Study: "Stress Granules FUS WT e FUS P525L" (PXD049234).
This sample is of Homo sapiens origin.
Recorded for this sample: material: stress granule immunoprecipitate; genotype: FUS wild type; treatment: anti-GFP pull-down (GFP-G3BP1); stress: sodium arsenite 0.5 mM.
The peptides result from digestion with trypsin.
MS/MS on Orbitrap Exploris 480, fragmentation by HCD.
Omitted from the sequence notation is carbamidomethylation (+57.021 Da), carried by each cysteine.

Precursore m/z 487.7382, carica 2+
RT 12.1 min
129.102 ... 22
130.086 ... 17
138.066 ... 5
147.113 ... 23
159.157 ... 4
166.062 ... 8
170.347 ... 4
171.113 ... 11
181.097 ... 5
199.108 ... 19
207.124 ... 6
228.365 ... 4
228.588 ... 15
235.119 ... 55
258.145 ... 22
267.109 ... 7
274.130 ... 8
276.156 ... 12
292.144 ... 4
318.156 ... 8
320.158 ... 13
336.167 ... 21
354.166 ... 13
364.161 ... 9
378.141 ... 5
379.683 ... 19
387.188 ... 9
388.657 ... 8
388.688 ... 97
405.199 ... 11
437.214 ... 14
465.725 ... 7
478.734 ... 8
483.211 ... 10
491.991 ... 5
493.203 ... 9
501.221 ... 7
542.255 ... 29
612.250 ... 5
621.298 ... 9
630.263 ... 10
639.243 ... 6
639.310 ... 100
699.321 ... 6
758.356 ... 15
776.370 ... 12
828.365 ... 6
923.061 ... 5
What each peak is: 147.113 = y1, 276.156 = y2, 405.199 = y3, 542.255 = y4, 639.310 = y5, 320.158 = y5++, 776.370 = y6, 388.688 = y6++, 437.214 = y7++, 199.108 = b2, 336.167 = b3, 699.321 = b6, 828.365 = b7, 129.102 = y1-H2O, 130.086 = y1-NH3, 258.145 = y2-H2O, 387.188 = y3-H2O, 621.298 = y5-H2O, 758.356 = y6-H2O, 379.683 = y6-H2O++, 181.097 = b2-H2O, 318.156 = b3-H2O, 171.113 = a2, 478.734 = p-H2O++, 207.124 = PH-CO internal, 235.119 = PH internal, 267.109 = HE internal, 364.161 = PHE internal, 493.203 = PHEE internal, 501.221 = HPHE internal
Proposed sequence: TPHPHEEK
Probability correct: 99%
Alternatives: -
PTMs: none
Theoretical neutral mass: 973.4617 Da
Error: +0.1 ppm
Matched intensity: 83%
Bond coverage: 7 of 7
Precursor neutral mass: 973.462 Da